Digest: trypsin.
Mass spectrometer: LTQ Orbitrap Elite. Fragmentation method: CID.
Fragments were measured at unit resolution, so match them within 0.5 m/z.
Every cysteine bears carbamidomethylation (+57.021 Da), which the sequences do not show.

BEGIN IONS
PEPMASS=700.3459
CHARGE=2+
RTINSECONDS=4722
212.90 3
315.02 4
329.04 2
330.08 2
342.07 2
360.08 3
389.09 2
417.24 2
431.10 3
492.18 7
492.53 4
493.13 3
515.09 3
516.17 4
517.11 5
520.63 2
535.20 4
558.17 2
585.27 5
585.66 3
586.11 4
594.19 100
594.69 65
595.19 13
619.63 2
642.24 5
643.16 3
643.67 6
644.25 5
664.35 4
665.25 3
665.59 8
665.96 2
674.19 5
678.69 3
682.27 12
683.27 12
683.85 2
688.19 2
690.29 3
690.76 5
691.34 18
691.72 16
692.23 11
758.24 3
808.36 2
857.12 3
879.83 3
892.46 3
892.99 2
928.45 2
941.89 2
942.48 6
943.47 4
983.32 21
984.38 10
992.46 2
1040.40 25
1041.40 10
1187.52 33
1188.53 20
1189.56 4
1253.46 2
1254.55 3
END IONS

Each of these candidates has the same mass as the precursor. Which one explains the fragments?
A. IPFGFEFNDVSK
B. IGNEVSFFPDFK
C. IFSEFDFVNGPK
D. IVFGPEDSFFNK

It's D: IVFGPEDSFFNK. Matches among the b and y ions: 6 for A, 3 for B, 3 for C and 15 for D.

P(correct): 99%
Peak labels: y5 = 642.24, y8 = 983.32, y8^2+ = 492.18, y9 = 1040.40, y9^2+ = 520.63, y10 = 1187.52, y10^2+ = 594.19, b3 = 360.08, b4 = 417.24, b7 = 758.24, b9 = 992.46, b11 = 1253.46, b3-H2O = 342.07, precursor-H2O^2+ = 691.34, y8 M+1 = 984.38, y9 M+1 = 1041.40, y10 M+1 = 1188.53